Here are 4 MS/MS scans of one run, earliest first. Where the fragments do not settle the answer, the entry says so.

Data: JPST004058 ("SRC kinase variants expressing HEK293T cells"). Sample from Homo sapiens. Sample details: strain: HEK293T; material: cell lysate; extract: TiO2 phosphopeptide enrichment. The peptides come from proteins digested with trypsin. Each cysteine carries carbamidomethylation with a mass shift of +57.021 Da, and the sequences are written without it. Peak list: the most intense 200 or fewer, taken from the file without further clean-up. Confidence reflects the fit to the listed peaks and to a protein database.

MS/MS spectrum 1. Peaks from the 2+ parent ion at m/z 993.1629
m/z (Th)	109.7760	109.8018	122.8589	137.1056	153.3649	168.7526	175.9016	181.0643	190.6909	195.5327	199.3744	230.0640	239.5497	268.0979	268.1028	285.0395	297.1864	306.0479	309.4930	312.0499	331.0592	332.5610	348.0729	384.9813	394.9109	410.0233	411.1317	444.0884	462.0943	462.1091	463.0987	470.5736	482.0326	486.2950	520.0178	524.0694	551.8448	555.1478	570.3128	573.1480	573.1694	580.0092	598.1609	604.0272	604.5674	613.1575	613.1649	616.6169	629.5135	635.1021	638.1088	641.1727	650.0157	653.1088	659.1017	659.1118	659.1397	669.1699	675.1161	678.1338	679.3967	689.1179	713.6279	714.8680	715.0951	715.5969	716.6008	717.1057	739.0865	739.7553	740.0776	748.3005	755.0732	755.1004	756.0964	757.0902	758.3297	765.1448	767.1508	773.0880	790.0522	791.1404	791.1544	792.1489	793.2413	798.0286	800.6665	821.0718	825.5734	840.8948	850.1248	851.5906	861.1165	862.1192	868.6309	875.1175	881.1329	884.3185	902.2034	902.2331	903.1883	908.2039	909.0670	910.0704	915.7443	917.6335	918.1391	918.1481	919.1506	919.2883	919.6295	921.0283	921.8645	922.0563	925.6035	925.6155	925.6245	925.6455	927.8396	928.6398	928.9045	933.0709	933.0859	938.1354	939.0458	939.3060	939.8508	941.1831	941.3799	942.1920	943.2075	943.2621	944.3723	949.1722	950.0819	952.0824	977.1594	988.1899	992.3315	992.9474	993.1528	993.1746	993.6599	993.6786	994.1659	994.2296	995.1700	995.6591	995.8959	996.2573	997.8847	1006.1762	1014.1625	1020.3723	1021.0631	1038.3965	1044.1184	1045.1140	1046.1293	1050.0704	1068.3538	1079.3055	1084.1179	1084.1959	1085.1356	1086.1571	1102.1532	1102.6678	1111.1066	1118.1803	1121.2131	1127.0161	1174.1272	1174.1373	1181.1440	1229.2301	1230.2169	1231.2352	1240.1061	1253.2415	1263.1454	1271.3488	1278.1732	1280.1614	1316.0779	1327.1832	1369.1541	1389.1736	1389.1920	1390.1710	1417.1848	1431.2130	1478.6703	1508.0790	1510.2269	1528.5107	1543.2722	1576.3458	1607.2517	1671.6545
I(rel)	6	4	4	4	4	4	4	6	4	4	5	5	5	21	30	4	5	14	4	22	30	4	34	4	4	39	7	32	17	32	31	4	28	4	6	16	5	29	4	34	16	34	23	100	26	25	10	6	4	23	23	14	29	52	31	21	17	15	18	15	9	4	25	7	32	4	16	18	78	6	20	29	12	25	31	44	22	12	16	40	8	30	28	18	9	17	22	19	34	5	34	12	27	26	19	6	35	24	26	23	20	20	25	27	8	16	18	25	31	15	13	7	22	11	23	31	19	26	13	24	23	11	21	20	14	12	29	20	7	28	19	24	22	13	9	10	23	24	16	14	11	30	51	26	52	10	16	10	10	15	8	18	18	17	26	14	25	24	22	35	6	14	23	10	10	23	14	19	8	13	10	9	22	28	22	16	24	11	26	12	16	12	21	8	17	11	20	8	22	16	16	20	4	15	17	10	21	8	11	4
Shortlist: unassigned

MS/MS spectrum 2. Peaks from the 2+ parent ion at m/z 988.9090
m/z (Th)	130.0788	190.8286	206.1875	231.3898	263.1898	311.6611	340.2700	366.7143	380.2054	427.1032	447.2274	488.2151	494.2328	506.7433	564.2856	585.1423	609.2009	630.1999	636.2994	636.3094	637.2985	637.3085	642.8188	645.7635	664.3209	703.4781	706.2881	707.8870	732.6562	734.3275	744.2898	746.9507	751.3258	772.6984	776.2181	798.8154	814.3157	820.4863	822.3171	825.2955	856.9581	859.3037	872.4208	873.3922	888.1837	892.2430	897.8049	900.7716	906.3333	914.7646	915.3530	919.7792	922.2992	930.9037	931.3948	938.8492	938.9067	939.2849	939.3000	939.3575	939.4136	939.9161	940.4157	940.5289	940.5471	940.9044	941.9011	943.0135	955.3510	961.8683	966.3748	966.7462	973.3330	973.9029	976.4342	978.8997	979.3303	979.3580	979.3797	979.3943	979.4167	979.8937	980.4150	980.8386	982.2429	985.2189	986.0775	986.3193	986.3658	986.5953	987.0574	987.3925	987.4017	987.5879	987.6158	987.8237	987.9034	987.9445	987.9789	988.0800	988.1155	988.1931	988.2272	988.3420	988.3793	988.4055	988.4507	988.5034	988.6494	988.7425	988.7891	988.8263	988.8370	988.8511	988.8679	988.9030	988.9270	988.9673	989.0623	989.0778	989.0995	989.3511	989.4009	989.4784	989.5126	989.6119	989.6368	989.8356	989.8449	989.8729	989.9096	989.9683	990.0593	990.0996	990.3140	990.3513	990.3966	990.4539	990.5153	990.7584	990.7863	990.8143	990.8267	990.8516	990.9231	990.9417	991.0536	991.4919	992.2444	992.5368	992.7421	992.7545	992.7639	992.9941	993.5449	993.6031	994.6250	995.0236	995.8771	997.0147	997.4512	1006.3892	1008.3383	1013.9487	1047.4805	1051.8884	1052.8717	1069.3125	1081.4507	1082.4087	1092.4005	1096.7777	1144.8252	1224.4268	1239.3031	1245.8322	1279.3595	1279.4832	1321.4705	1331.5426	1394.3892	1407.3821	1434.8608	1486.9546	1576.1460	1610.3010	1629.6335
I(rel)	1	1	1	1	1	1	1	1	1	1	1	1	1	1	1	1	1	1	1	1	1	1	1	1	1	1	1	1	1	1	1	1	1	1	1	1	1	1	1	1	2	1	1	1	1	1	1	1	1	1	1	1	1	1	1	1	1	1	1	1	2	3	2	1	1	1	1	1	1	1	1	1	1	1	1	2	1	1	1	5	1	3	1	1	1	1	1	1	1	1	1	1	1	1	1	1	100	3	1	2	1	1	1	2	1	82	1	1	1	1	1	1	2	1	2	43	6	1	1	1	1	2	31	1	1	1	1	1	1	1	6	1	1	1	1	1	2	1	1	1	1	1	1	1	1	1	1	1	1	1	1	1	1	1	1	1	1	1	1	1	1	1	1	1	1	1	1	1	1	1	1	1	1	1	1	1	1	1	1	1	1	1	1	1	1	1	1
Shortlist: unassigned

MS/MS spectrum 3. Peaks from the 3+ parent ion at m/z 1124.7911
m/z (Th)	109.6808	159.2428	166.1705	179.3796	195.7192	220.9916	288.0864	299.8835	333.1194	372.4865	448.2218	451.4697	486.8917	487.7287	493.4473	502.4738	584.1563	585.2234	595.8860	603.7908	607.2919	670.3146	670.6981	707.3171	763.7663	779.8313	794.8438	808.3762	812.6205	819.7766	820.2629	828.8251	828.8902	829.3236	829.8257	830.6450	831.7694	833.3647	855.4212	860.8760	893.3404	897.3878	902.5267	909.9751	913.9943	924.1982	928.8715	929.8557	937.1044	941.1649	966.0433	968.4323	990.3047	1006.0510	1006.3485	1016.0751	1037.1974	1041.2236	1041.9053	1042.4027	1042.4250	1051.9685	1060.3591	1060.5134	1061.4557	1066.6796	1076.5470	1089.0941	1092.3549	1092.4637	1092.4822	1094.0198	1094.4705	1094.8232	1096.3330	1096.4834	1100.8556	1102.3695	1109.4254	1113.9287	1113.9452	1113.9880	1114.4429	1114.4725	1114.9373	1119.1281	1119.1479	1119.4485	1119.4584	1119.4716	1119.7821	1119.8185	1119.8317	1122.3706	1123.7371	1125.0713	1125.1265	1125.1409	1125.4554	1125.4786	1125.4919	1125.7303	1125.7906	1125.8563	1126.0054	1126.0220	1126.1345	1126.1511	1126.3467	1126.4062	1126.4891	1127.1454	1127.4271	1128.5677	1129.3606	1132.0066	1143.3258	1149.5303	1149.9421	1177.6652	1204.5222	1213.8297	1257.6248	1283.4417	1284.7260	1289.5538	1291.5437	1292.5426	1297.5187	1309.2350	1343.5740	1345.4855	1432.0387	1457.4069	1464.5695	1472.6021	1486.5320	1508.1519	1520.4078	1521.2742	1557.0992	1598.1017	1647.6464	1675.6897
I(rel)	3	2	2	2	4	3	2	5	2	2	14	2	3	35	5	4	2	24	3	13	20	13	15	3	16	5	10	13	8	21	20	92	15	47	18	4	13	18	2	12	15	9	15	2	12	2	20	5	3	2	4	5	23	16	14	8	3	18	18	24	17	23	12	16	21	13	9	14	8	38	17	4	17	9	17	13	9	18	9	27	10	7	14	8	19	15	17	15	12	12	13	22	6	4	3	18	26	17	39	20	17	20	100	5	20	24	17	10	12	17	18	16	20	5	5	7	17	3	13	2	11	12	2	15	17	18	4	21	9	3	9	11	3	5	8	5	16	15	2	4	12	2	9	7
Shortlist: no reliable match

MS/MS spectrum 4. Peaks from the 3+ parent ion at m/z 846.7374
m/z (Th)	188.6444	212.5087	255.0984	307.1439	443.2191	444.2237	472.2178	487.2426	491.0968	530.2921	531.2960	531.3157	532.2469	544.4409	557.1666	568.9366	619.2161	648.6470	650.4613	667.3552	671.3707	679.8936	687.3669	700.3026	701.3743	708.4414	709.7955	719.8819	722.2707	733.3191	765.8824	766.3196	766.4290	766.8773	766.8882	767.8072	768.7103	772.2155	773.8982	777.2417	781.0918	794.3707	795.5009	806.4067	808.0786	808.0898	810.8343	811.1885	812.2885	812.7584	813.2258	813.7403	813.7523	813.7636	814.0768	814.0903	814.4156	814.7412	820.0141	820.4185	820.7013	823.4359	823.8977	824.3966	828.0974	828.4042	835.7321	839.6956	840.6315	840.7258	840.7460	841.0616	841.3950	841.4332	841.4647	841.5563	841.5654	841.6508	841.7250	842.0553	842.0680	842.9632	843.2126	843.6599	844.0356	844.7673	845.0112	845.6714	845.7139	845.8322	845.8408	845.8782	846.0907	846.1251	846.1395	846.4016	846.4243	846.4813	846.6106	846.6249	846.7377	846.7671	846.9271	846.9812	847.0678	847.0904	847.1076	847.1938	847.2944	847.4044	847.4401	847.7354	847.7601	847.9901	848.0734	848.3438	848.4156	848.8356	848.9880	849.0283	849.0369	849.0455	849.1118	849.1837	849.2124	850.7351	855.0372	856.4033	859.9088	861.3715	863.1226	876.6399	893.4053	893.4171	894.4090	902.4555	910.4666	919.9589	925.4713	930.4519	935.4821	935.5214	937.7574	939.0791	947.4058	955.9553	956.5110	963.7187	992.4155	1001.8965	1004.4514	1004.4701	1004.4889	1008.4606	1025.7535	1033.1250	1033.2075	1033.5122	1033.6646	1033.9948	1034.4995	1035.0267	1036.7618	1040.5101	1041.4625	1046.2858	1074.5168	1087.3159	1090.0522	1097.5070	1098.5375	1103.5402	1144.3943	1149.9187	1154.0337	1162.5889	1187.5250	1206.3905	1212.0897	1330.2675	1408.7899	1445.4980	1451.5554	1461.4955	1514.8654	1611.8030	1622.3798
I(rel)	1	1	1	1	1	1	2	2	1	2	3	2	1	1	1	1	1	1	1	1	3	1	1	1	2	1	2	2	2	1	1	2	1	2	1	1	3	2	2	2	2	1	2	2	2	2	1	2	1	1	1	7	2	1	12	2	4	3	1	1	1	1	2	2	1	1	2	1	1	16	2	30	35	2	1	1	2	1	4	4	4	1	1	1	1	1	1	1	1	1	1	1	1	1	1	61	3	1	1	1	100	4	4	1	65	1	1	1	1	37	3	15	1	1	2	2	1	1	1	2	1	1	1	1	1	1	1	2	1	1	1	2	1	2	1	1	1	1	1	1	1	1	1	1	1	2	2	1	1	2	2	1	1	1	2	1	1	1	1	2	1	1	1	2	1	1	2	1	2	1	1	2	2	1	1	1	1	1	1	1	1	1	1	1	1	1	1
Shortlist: unidentified